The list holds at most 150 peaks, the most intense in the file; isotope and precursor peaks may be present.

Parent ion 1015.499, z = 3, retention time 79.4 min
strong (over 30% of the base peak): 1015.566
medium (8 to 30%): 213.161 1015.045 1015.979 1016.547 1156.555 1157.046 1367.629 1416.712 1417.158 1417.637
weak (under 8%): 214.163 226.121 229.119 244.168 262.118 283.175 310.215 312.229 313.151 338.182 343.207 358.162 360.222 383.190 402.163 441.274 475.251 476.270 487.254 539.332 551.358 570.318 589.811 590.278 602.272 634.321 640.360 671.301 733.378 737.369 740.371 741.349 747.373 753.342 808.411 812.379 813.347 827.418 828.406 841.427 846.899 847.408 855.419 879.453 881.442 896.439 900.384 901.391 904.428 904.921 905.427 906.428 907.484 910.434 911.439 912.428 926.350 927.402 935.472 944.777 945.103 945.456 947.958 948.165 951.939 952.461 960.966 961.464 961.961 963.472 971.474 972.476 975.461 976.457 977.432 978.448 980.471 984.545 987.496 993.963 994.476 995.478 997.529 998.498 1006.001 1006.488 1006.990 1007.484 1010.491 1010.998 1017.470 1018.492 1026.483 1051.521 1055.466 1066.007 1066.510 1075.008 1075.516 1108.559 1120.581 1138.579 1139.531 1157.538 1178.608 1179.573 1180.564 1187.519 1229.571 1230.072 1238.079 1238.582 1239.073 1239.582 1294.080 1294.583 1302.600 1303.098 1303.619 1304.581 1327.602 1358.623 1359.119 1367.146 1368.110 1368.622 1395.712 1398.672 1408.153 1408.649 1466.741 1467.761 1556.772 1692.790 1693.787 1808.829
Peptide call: LVVEEYYEVLDHC(cam)SSILNKYDDNVK (confidence 99%)
Modified residues: carbamidomethylation on C13
Formula: C135H206N32O46S
Calculated mass: 3043.4485 Da
Bonds covered: 19 of 24
Protein match: AH receptor-interacting protein (AIP, O00170)
Organism: Homo sapiens
Annotated peaks: 213.16: b2, 214.16: b2 13C, 312.23: b3, 358.16: internal VEE, 360.22: y3, 441.27: b4, 475.25: y4, 570.32: b5, 590.28: y5, 733.38: b6, 753.34: y6, 846.90: y14 2+, 847.41: y14 2+ 13C, 881.44: y7, 896.44: b7, 904.43: y15 2+, 912.43: b15 2+, 944.78: y23 3+, 945.10: y23 3+ 13C, 951.94: y16-H2O 2+, 952.46: y16-NH3 2+, 960.97: y16 2+, 961.46: y16 2+ 13C, 961.96: y16 2+ 13C2, 978.45: y8-NH3, 995.48: y8, 1010.49: y17 2+, 1011.00: y17 2+ 13C, 1066.01: y18-H2O 2+, 1066.51: y18-NH3 2+, 1075.01: y18 2+, 1075.52: y18 2+ 13C, 1108.56: y9, 1156.56: y19 2+, 1157.05: y19 2+ 13C, 1157.54: y19 2+ 13C2, 1229.57: y20-NH3 2+, 1230.07: y20-NH3 2+ 13C, 1238.08: y20 2+, 1238.58: y20 2+ 13C, 1239.07: y20 2+ 13C2, 1239.58: y20 2+ 13C3, 1294.08: y21-NH3 2+, 1294.58: y21-NH3 2+ 13C, 1302.60: y21 2+, 1303.10: y21 2+ 13C, 1358.62: y22-NH3 2+, 1359.12: y22-NH3 2+ 13C, 1367.15: y22 2+, 1395.71: y12, 1408.15: y23-NH3 2+, 1408.65: y23-NH3 2+ 13C, 1692.79: y14, 1693.79: y14 13C

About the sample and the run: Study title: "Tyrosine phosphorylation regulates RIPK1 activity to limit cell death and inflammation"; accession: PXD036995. The origin of the sample is Homo sapiens. Conditions of this sample: strain: HEK293T; material: cells; genotype: overexpression of Flag-tagged human RIPK1; treatment: anti-Flag pull-down of Flag-RIPK1; extract: anti-Flag immunoprecipitate, in-gel tryptic digest. Proteins were digested with trypsin. Fragmentation: HCD; instrument: Orbitrap Fusion.